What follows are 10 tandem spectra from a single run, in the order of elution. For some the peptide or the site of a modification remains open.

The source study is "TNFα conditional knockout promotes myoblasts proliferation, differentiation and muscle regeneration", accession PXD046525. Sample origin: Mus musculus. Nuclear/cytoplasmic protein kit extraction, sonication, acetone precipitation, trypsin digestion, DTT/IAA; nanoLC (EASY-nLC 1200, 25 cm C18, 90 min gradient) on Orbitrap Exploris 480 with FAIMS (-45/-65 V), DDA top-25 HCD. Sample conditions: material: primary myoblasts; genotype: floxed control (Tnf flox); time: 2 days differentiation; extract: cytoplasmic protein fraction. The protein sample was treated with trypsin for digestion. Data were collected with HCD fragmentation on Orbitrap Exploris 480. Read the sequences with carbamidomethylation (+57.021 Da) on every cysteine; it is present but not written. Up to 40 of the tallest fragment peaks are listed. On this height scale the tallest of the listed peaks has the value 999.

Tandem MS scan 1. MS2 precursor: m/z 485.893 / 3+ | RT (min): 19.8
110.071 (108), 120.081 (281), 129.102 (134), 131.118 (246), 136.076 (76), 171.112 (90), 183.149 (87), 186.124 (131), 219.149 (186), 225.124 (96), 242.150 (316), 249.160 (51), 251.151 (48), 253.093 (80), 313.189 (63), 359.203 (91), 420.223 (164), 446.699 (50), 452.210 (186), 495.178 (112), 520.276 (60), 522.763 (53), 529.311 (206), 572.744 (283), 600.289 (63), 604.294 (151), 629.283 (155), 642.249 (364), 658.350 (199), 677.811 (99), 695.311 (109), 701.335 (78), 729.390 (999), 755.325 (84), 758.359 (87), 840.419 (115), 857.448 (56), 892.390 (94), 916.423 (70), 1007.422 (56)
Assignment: TPIHDHIFCCR
Assignment confidence: confident, 99%
From protein: Proteasome subunit beta type-6 (Psmb6, Q60692)
Taxon: Mus musculus
Annotated peaks:
110.071 108 imm H
120.081 281 imm F
129.102 134 n/a
131.118 246 n/a
136.076 76 n/a
171.112 90 a_2
183.149 87 n/a
186.124 131 n/a
219.149 186 n/a
225.124 96 n/a
242.150 316 n/a
249.160 51 n/a
251.151 48 n/a
253.093 80 n/a
313.189 63 n/a
359.203 91 n/a
420.223 164 n/a
446.699 50 y_6++
452.210 186 y_10+++
495.178 112 y_3
520.276 60 n/a
522.763 53 n/a
529.311 206 n/a
572.744 283 y_8++
600.289 63 PIHDH internal
604.294 151 n/a
629.283 155 y_9++
642.249 364 y_4
658.350 199 n/a
677.811 99 y_10++
695.311 109 n/a
701.335 78 b_6
729.390 999 n/a
755.325 84 y_5
758.359 87 n/a
840.419 115 n/a
857.448 56 n/a
892.390 94 y_6
916.423 70 n/a
1007.422 56 y_7

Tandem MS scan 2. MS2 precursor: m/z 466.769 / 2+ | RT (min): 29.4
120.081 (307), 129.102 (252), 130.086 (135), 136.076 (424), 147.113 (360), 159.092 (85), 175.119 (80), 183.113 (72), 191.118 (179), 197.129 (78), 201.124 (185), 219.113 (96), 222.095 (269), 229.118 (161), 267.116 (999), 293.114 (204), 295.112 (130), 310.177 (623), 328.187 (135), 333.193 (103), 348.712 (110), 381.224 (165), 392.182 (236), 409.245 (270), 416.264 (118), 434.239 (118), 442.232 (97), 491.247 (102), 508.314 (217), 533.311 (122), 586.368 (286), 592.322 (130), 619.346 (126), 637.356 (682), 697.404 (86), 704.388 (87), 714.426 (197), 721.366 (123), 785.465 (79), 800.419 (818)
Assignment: FAQGLAVAR
Assignment confidence: fairly confident, 90%
From protein: Glypican-4 (Gpc4, P51655)
Taxon: Mus musculus
Annotated peaks:
120.081 307 imm F
129.102 252 n/a
130.086 135 n/a
136.076 424 n/a
147.113 360 n/a
159.092 85 n/a
175.119 80 y_1
183.113 72 n/a
191.118 179 a_2
197.129 78 n/a
201.124 185 n/a
219.113 96 b_2
222.095 269 n/a
229.118 161 n/a
267.116 999 n/a
293.114 204 n/a
295.112 130 n/a
310.177 623 n/a
328.187 135 n/a
333.193 103 n/a
348.712 110 n/a
381.224 165 n/a
392.182 236 n/a
409.245 270 n/a
416.264 118 y_4
434.239 118 n/a
442.232 97 n/a
491.247 102 n/a
508.314 217 n/a
533.311 122 n/a
586.368 286 y_6
592.322 130 n/a
619.346 126 n/a
637.356 682 n/a
697.404 86 y_7-NH3
704.388 87 n/a
714.426 197 y_7
721.366 123 n/a
785.465 79 y_8
800.419 818 n/a

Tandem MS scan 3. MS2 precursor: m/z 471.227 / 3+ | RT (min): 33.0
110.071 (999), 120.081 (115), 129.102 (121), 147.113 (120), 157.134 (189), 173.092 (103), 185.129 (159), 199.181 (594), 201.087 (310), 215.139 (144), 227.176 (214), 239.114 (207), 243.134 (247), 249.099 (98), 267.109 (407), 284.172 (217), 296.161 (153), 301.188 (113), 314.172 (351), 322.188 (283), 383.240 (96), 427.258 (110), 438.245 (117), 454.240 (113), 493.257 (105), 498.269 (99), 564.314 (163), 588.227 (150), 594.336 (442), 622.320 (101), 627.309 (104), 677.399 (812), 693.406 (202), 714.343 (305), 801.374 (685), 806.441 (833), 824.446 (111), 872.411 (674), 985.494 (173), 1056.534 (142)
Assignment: AGT[Dehydrated]NMMMVGVHGPK
Assignment confidence: doubtful, 35%
Annotated peaks:
110.071 999 imm H
120.081 115 n/a
129.102 121 y_1-H2O
147.113 120 y_1
157.134 189 n/a
173.092 103 n/a
185.129 159 n/a
199.181 594 n/a
201.087 310 n/a
215.139 144 n/a
227.176 214 n/a
239.114 207 n/a
243.134 247 n/a
249.099 98 n/a
267.109 407 n/a
284.172 217 n/a
296.161 153 n/a
301.188 113 y_3
314.172 351 n/a
322.188 283 n/a
383.240 96 n/a
427.258 110 n/a
438.245 117 y_4
454.240 113 n/a
493.257 105 n/a
498.269 99 n/a
564.314 163 n/a
588.227 150 b_6
594.336 442 y_6
622.320 101 n/a
627.309 104 n/a
677.399 812 n/a
693.406 202 y_7
714.343 305 n/a
801.374 685 n/a
806.441 833 n/a
824.446 111 y_8
872.411 674 n/a
985.494 173 n/a
1056.534 142 n/a

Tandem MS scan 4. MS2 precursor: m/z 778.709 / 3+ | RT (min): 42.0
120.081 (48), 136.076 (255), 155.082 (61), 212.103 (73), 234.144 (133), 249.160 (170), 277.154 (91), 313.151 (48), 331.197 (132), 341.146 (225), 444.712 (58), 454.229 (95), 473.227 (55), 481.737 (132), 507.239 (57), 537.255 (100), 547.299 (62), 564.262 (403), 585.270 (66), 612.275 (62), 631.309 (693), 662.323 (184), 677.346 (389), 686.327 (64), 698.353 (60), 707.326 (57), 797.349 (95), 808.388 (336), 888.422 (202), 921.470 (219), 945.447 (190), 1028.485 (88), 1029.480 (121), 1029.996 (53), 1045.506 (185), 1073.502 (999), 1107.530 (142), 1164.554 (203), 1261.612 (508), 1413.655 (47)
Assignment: YLNRDPEGQPGGELMLGGTDSK
Assignment confidence: confident, 99%
Annotated peaks:
120.081 48 n/a
136.076 255 imm Y
155.082 61 PG internal
212.103 73 PGG internal
234.144 133 y_2
249.160 170 a_2
277.154 91 b_2
313.151 48 n/a
331.197 132 n/a
341.146 225 PGGE internal
444.712 58 b_7++
454.229 95 PGGEL internal
473.227 55 b_8++
481.737 132 n/a
507.239 57 y_5
537.255 100 b_9++
547.299 62 b_4
564.262 403 y_6
585.270 66 PGGELM internal
612.275 62 n/a
631.309 693 y_13++
662.323 184 b_5
677.346 389 y_7
686.327 64 y_14-H2O++
698.353 60 n/a
707.326 57 b_13++
797.349 95 n/a
808.388 336 y_8
888.422 202 b_7
921.470 219 y_9
945.447 190 b_8
1028.485 88 n/a
1029.480 121 y_20++
1029.996 53 n/a
1045.506 185 a_9
1073.502 999 b_9
1107.530 142 y_11
1164.554 203 y_12
1261.612 508 y_13
1413.655 47 b_13

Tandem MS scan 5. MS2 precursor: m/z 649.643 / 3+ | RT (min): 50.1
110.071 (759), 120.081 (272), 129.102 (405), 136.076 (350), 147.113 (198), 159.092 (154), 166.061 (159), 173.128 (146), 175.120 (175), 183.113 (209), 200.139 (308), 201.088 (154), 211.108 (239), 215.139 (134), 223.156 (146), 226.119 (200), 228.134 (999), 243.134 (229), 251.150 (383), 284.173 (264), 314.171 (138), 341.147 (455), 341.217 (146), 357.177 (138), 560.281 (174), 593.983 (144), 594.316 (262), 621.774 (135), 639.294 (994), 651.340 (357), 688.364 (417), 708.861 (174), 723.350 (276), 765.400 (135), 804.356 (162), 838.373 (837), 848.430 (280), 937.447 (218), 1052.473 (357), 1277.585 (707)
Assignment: INLEAEPQDVN[Deamidated]YFEHK
Assignment confidence: confident, 99%
From protein: PDZ and LIM domain protein 3 (Pdlim3, A0A1B0GSX6)
Taxon: Mus musculus
Annotated peaks:
110.071 759 imm H
120.081 272 imm F
129.102 405 y_1-H2O
136.076 350 imm Y
147.113 198 y_1
159.092 154 n/a
166.061 159 n/a
173.128 146 n/a
175.120 175 n/a
183.113 209 n/a
200.139 308 a_2
201.088 154 EA internal
211.108 239 b_2-NH3
215.139 134 LE-CO internal
223.156 146 n/a
226.119 200 PQ internal
228.134 999 b_2
243.134 229 LE internal
251.150 383 n/a
284.173 264 y_2
314.171 138 LEA internal
341.147 455 PQD internal
341.217 146 b_3
357.177 138 NLE internal
560.281 174 y_4
593.983 144 n/a
594.316 262 n/a
621.774 135 n/a
639.294 994 y_10++
651.340 357 n/a
688.364 417 n/a
708.861 174 n/a
723.350 276 y_5
765.400 135 n/a
804.356 162 n/a
838.373 837 y_6
848.430 280 n/a
937.447 218 y_7
1052.473 357 y_8
1277.585 707 y_10

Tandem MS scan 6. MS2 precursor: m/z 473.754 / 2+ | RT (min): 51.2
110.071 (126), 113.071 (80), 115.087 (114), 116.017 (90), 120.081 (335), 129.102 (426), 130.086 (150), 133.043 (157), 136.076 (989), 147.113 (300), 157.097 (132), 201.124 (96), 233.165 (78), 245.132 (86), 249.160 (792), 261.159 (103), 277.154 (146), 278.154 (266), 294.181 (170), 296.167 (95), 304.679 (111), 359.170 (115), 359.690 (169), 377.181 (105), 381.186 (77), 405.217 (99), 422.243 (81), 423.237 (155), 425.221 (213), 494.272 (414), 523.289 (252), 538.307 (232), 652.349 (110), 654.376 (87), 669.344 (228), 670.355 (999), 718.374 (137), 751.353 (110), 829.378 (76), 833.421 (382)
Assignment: LYFTQFK
Assignment confidence: confident, 99%
From protein: Myeloid-derived growth factor (Mydgf, Q9CPT4)
Taxon: Mus musculus
Annotated peaks:
110.071 126 n/a
113.071 80 n/a
115.087 114 n/a
116.017 90 n/a
120.081 335 imm F
129.102 426 y_1-H2O
130.086 150 y_1-NH3
133.043 157 n/a
136.076 989 imm Y
147.113 300 y_1
157.097 132 n/a
201.124 96 n/a
233.165 78 n/a
245.132 86 n/a
249.160 792 a_2
261.159 103 n/a
277.154 146 b_2
278.154 266 n/a
294.181 170 y_2
296.167 95 n/a
304.679 111 n/a
359.170 115 FTQ-H2O internal
359.690 169 n/a
377.181 105 FTQ internal
381.186 77 n/a
405.217 99 y_3-NH3
422.243 81 y_3
423.237 155 n/a
425.221 213 n/a
494.272 414 n/a
523.289 252 y_4
538.307 232 n/a
652.349 110 y_5-H2O
654.376 87 n/a
669.344 228 n/a
670.355 999 y_5
718.374 137 n/a
751.353 110 n/a
829.378 76 n/a
833.421 382 y_6

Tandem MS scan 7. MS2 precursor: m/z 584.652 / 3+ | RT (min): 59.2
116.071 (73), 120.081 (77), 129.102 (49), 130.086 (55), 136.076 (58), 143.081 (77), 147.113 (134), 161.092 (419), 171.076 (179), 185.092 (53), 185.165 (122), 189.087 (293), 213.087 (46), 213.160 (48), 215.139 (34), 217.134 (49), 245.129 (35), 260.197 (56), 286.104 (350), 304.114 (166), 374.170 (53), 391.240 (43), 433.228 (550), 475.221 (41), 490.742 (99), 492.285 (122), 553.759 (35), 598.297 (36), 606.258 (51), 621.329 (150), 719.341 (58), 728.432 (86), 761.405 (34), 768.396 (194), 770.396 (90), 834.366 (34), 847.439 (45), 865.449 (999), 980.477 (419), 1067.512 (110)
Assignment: LVEALCAEHQIN[Deamidated]LIK
Assignment confidence: tentative, 40%
Annotated peaks:
116.071 73 n/a
120.081 77 n/a
129.102 49 y_1-H2O
130.086 55 y_1-NH3
136.076 58 n/a
143.081 77 n/a
147.113 134 y_1
161.092 419 n/a
171.076 179 n/a
185.092 53 n/a
185.165 122 a_2
189.087 293 n/a
213.087 46 n/a
213.160 48 b_2
215.139 34 n/a
217.134 49 n/a
245.129 35 n/a
260.197 56 y_2
286.104 350 n/a
304.114 166 n/a
374.170 53 n/a
391.240 43 n/a
433.228 550 n/a
475.221 41 n/a
490.742 99 n/a
492.285 122 n/a
553.759 35 n/a
598.297 36 n/a
606.258 51 n/a
621.329 150 n/a
719.341 58 n/a
728.432 86 n/a
761.405 34 y_13-H2O++
768.396 194 n/a
770.396 90 y_13++
834.366 34 n/a
847.439 45 n/a
865.449 999 n/a
980.477 419 n/a
1067.512 110 n/a

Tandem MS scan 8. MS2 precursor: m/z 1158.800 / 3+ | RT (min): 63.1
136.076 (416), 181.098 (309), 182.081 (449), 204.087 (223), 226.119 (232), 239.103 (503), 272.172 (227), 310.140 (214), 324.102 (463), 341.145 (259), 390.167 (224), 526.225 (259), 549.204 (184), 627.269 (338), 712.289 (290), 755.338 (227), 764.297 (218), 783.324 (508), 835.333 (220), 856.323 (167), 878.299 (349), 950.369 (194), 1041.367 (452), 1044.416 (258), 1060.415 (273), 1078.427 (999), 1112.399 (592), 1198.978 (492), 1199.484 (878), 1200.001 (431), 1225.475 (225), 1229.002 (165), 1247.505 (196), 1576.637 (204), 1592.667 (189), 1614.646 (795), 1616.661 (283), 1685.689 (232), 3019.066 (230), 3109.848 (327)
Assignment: YCPQGSAADGAPAGDGQGEAPEYLAYCQEEAGY with a sodium ion in place of a proton (+21.982 Da) (unlocalised)
Assignment confidence: tentative, 40%
Annotated peaks:
136.076 416 imm Y
181.098 309 n/a
182.081 449 y_1
204.087 223 n/a
226.119 232 PQ internal
239.103 503 y_2
272.172 227 n/a
310.140 214 y_3
324.102 463 b_2
341.145 259 DGAP internal
390.167 224 PEY internal
526.225 259 PAGDGQ internal
549.204 184 b_4
627.269 338 n/a
712.289 290 n/a
755.338 227 n/a
764.297 218 b_7
783.324 508 n/a
835.333 220 b_8
856.323 167 n/a
878.299 349 y_7
950.369 194 b_9
1041.367 452 y_8
1044.416 258 n/a
1060.415 273 b_11-H2O
1078.427 999 b_11
1112.399 592 y_9
1198.978 492 n/a
1199.484 878 n/a
1200.001 431 n/a
1225.475 225 y_10
1229.002 165 n/a
1247.505 196 n/a
1576.637 204 n/a
1592.667 189 n/a
1614.646 795 y_13
1616.661 283 n/a
1685.689 232 y_14
3019.066 230 n/a
3109.848 327 n/a

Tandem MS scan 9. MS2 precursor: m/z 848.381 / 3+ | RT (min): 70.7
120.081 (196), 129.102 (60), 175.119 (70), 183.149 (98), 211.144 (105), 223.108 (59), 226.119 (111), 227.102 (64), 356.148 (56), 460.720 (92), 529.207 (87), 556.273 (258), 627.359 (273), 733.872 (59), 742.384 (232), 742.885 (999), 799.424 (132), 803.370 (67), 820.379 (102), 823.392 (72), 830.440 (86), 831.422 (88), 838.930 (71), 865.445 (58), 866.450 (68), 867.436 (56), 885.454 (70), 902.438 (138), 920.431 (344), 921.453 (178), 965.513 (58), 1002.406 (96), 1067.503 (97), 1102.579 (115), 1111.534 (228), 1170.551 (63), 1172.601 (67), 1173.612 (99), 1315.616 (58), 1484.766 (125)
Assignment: ISQEDGDEQPQFTFPPDEFTSK at M+1
Assignment confidence: tentative, 60%
Annotated peaks:
120.081 196 imm F
129.102 60 y_1-H2O
175.119 70 n/a
183.149 98 n/a
211.144 105 n/a
223.108 59 n/a
226.119 111 n/a
227.102 64 n/a
356.148 56 n/a
460.720 92 y_8++
529.207 87 n/a
556.273 258 n/a
627.359 273 n/a
733.872 59 n/a
742.384 232 n/a
742.885 999 n/a
799.424 132 n/a
803.370 67 n/a
820.379 102 n/a
823.392 72 y_7
830.440 86 n/a
831.422 88 n/a
838.930 71 n/a
865.445 58 n/a
866.450 68 n/a
867.436 56 n/a
885.454 70 n/a
902.438 138 n/a
920.431 344 y_8
921.453 178 n/a
965.513 58 n/a
1002.406 96 b_9
1067.503 97 y_9
1102.579 115 n/a
1111.534 228 n/a
1170.551 63 n/a
1172.601 67 n/a
1173.612 99 n/a
1315.616 58 y_11
1484.766 125 n/a

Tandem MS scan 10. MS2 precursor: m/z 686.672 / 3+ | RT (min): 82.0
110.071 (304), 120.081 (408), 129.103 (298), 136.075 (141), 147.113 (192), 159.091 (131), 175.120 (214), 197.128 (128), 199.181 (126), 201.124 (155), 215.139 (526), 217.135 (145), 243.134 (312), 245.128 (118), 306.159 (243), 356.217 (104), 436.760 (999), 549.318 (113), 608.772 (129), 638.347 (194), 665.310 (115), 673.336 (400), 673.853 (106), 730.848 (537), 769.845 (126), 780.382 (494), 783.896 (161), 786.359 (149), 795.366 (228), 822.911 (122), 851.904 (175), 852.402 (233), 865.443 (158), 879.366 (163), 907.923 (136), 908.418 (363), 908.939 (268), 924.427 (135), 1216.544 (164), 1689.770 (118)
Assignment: EILLEMIHSIQN[Deamidated]SQDMR
Assignment confidence: fairly confident, 85%
Other possibilities: EILLEMIHSIQ[Deamidated]NSQDMR [doubtful, 10%]; EILLEMIHSIQNSQ[Deamidated]DMR [doubtful, 5%]
Too few site-determining ions to place the modification firmly.
From protein: BAG family molecular chaperone regulator 2 (Bag2, Q91YN9)
Taxon: Mus musculus
Annotated peaks (best match):
110.071 304 imm H
120.081 408 n/a
129.103 298 n/a
136.075 141 n/a
147.113 192 n/a
159.091 131 n/a
175.120 214 y_1
197.128 128 n/a
199.181 126 n/a
201.124 155 n/a
215.139 526 a_2
217.135 145 n/a
243.134 312 b_2
245.128 118 n/a
306.159 243 y_2
356.217 104 b_3
436.760 999 n/a
549.318 113 n/a
608.772 129 y_10++
638.347 194 n/a
665.310 115 y_11++
673.336 400 n/a
673.853 106 n/a
730.848 537 y_12++
769.845 126 n/a
780.382 494 n/a
783.896 161 n/a
786.359 149 y_13-H2O++
795.366 228 y_13++
822.911 122 n/a
851.904 175 y_14++
852.402 233 y_14++ isotope
865.443 158 n/a
879.366 163 y_7
907.923 136 n/a
908.418 363 n/a
908.939 268 n/a
924.427 135 n/a
1216.544 164 y_10
1689.770 118 n/a